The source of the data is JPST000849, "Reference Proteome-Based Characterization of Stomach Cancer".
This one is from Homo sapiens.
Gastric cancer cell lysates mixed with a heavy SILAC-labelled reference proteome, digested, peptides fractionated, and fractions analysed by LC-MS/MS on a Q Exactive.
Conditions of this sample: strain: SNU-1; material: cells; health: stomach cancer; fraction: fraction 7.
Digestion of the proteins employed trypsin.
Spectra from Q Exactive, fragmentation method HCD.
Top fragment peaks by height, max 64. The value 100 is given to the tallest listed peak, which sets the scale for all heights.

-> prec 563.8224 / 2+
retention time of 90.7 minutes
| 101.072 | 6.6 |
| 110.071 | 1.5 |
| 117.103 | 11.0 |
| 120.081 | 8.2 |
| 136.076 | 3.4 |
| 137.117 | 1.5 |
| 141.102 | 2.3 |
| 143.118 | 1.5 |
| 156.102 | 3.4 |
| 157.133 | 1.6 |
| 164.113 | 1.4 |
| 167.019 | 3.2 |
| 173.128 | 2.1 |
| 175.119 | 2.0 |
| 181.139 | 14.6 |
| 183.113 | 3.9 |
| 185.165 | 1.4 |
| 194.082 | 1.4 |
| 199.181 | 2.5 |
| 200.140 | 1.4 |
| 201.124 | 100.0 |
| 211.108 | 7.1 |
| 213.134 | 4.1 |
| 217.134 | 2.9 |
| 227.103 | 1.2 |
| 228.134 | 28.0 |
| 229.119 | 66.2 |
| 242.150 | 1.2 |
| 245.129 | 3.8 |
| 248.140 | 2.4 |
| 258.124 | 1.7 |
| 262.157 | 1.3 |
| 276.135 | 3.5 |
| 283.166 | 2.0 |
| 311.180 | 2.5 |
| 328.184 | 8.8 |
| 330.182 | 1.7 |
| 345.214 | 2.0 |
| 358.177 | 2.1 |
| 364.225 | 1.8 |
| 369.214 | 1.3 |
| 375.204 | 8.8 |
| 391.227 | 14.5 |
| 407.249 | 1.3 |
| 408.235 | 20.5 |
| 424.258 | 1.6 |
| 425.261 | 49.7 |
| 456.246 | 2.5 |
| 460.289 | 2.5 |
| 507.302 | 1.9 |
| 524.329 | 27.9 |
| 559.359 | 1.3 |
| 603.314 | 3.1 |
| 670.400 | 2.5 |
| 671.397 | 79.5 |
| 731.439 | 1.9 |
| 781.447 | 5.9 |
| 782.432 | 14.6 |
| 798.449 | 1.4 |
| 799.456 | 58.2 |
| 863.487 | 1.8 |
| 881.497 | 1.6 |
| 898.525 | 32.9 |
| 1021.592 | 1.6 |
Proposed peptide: DIVQFVPFR[+6.0201], probability 0.99
Modified residues: a heavy SILAC label on R9
Theoretical neutral mass: 1125.6278 Da
Error: +2.2 ppm
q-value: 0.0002
Measured neutral mass: 1125.630 Da
Stretches of unproven order: D1-I2, P7-F8
Explained peaks:
181.139	y1+
425.261	y3+
524.329	y4+
671.397	y5+
799.456	y6+
898.525	y7+
229.119	b2+
328.184	b3+
456.246	b4+
603.314	b5+
164.113	y1-NH3+
311.180	y2-NH3+
407.249	y3-H2O+
408.235	y3-NH3+
507.302	y4-NH3+
782.432	y6-NH3+
881.497	y7-NH3+
211.108	b2-H2O+
201.124	a2+
200.140	int. VQ-CO
217.134	int. PF-CO
228.134	int. VQ
245.129	int. PF
248.140	int. QF-CO
276.135	int. QF
375.204	int. VQF
101.072	Imm-Q
120.081	Imm-F